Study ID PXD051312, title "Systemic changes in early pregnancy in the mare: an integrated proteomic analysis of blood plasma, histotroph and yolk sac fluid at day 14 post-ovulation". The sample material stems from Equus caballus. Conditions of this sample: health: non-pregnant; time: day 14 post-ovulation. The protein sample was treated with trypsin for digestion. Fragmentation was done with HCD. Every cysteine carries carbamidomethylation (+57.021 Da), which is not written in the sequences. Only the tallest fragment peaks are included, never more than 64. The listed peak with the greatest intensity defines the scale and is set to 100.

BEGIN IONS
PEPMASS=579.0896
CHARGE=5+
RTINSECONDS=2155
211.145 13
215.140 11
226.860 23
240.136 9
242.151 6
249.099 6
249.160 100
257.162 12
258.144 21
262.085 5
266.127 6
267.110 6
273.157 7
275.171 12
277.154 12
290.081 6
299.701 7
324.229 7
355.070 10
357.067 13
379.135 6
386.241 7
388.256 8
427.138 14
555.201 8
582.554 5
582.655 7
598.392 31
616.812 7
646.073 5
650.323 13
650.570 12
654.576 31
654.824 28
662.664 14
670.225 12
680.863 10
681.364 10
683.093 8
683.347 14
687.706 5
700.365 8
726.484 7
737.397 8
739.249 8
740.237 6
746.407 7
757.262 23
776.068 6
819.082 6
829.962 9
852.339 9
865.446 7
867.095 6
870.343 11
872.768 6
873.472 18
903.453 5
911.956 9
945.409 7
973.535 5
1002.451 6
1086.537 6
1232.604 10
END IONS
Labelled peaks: 275.17 [y(2)] | 388.26 [y(3)] | 598.39 [y(5)] | 299.70 [y(5)^2] | 726.48 [y(6)] | 1232.60 [y(10)] | 616.81 [y(10)^2] | 680.86 [y(11)^2] | 737.40 [y(12)^2] | 829.96 [y(14)^2] | 873.47 [y(15)^2] | 582.66 [y(15)^3] | 973.54 [y(17)^2] | 687.71 [y(18)^3] | 776.07 [y(20)^3] | 819.08 [y(21)^3] | 277.15 [b(2)] | 257.16 [y(2)-H2O] | 258.14 [y(2)-NH3] | 249.16 [a(2)] | 273.16 [int(SGK)] | 324.23 [int(PLL)] | 386.24 [int(ISGK)] | 427.14 [int(CEH)] | 555.20 [int(CEHQ)] | 681.36 [y(11)^2 13C]
Putative peptide: YICEHQDSISGKLKACCDKPLLQK
Chance of being right: 99%
Mods: only the fixed ones
Molecular formula: C123H203N35O39S3
Monoisotopic mass: 2890.4140 Da
Precursor error: -0.8 ppm
Share of listed intensity explained: 48%
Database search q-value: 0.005
Protein: Albumin (ALB, P35747)
Location: 286-309
Organism: Equus caballus